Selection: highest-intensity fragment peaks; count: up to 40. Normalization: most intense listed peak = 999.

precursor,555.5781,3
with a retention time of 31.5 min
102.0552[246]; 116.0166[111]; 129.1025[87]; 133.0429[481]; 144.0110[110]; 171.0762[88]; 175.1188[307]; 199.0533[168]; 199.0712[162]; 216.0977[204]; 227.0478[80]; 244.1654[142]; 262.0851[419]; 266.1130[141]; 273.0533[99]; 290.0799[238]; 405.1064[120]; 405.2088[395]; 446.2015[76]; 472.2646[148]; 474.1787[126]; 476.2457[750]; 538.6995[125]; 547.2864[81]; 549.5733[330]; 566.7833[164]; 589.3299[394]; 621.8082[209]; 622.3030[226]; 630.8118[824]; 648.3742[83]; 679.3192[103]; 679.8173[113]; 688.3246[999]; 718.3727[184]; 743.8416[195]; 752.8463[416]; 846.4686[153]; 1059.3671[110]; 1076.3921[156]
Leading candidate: C[Carbamidomethyl]EDQREEELATER
Match probability: 0.99
Modifications: carbamidomethylation on C1
Molecular formula: C64H105N21O29S
Matched intensity: 80%
Bonds covered: 9 of 12
Taxon: Marchantia polymorpha
Precursor neutral mass: 1663.712 Da
Residues whose order the peaks leave open: R5-E7, T11-E12
Annotated peaks: 102.0552 = imm(E), 133.0429 = a1, 175.1188 = y1, 262.0851 = a2, 290.0799 = b2, 405.1064 = b3, 405.2088 = y3, 474.1787 = b7(2+), 476.2457 = y4, 538.6995 = b8(2+), 549.5733 = prec-H2O(3+), 566.7833 = y9(2+), 589.3299 = y5, 621.8082 = y10-H2O(2+), 622.3030 = y10-NH3(2+), 630.8118 = y10(2+), 679.3192 = y11-H2O(2+), 679.8173 = y11-NH3(2+), 688.3246 = y11(2+), 718.3727 = y6, 743.8416 = y12-H2O(2+), 752.8463 = y12(2+), 1059.3671 = b8-NH3, 1076.3921 = b8

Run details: Source species: Marchantia polymorpha. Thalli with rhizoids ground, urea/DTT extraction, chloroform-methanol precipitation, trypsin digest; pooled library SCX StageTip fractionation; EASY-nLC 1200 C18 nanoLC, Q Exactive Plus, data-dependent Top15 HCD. The sample: run type: fraction series; material: thallus with rhizoids; pooled conditions: Tak-1, Tak-2, Mpfer-1, Mpmri-1; extract: strong cation exchange fractionation; fraction: SCX fraction 6. The peptides come from proteins digested with trypsin. Run on Q Exactive Plus, fragmented with HCD.